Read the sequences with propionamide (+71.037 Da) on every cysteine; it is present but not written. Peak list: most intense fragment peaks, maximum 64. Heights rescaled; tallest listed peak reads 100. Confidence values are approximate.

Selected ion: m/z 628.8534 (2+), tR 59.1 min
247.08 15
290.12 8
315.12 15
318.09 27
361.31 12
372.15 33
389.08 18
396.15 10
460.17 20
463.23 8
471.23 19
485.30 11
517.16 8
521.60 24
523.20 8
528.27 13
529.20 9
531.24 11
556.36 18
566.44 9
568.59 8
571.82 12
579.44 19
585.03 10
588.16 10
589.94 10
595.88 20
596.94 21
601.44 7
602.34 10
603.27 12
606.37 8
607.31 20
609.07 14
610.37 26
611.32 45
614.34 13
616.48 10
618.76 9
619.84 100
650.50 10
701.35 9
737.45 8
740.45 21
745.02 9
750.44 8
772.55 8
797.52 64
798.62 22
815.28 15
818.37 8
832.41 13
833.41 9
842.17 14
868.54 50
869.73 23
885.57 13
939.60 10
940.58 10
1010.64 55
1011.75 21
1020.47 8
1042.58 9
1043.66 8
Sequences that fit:
1. VM[+15.9949]AAAGIAAIGPAK [0.99]
PTMs: oxidation on M2
Formula: C55H97N15O16S
Calculated monoisotopic mass: 1255.6958 Da
Precursor mass error: -2.9 ppm
Intensity explained: 56%
Bond coverage: 10 of 13
From protein: Microtubule-associated protein 1B (MAP1B, P46821)
Protein positions: 808-821
Neutral mass: 1255.692 Da
Termini: one end was not made by the enzyme
Order not fixed by the main ion series: I7-A8, P12-K14
What each peak is: 247.08 = b2, 290.12 = a3, 315.12 = y3, 318.09 = b3, 372.15 = y4, 389.08 = b4, 460.17 = b5, 485.30 = y5, 517.16 = b6, 556.36 = y6, 579.44 = y13^2, 602.34 = a7, 610.37 = y7-17, 619.84 = prec-18^2, 701.35 = b8, 740.45 = y8, 772.55 = b9, 797.52 = y9, 798.62 = y9 13C, 868.54 = y10, 869.73 = y10 13C, 885.57 = b10, 939.60 = y11, 1010.64 = y12, 1011.75 = y12 13C

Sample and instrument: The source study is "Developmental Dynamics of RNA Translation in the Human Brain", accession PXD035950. Taxonomy: Homo sapiens. Experimental condition: material: neurons. The proteins underwent trypsin digestion. The spectra come from LTQ Orbitrap Velos, and fragmentation was by CID. MS2 resolution: low (0.5 m/z tolerance).